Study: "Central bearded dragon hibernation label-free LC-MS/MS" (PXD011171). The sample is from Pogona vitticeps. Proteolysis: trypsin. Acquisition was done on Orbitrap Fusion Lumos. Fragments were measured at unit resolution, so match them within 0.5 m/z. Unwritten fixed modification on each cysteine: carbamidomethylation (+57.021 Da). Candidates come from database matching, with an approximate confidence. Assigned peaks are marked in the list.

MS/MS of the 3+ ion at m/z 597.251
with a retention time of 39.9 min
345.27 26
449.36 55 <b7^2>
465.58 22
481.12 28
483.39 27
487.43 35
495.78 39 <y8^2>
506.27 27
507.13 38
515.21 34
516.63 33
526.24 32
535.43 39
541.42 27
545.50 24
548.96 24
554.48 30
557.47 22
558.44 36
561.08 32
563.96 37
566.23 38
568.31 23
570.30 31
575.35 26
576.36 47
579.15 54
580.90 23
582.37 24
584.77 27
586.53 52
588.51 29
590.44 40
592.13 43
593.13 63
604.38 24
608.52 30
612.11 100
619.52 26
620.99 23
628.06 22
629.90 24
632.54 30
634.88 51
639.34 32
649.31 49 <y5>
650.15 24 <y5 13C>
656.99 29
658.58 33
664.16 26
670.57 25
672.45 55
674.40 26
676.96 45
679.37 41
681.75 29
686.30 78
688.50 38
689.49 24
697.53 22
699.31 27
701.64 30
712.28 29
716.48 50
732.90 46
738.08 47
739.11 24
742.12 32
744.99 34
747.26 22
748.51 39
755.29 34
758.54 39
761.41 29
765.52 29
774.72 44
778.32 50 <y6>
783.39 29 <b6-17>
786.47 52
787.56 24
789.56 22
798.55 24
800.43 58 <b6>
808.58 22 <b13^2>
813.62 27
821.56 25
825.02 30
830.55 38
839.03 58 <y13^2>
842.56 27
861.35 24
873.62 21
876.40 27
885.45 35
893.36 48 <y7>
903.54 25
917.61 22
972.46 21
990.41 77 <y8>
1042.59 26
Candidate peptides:
- LCFHNQPDENNMDR (99%)
Mods: only the fixed ones; Chemical formula: C72H108N24O26S2; Theoretical neutral mass: 1788.7308 Da; Explained intensity: 15%; Backbone bonds with an ion: 6 of 13; Protein match: Hsp70-binding protein 1 (HSPBP1, A0A6J0TJ92); Residues: 324-337; Organism: Pogona vitticeps; Stretches of unproven order: C2-Q6, N10-D13